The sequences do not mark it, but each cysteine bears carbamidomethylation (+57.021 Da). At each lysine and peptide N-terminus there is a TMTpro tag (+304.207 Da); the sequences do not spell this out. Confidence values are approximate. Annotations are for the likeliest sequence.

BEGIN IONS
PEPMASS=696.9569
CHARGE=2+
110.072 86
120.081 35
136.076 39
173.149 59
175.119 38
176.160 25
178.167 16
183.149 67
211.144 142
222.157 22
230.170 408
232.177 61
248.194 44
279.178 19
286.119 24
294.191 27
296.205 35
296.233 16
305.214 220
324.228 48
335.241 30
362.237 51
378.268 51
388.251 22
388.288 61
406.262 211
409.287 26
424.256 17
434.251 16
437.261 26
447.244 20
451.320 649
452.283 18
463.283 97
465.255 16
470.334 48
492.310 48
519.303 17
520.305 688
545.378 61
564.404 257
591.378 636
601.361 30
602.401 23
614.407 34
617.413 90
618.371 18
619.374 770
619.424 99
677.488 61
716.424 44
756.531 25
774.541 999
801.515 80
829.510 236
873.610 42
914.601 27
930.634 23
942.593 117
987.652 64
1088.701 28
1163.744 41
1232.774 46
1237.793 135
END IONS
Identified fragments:
451.320,y1
564.404,y2
677.488,y3
774.541,y4
873.610,y5
930.634,y6
987.652,y7
406.262,b1
463.283,b2
520.305,b3
619.374,b4
716.424,b5
829.510,b6
942.593,b7
756.531,y4-H2O
601.361,b4-H2O
378.268,a1
492.310,a3
591.378,a4
801.515,a6
914.601,a7
183.149,int. PL-CO
211.144,int. PL
324.228,int. PLI
305.214,tag ion
Candidate: TGGVPLIK (prob. 0.85); alternatively TGGVPILK (prob. 0.15)
Mods: only the fixed ones | Theoretical neutral mass: 1391.8997 Da | Error: -0.3 ppm | Bonds covered: 7 of 7 | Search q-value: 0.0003

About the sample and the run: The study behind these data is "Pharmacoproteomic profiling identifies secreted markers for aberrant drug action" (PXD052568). Organism: Homo sapiens. The protease used was trypsin.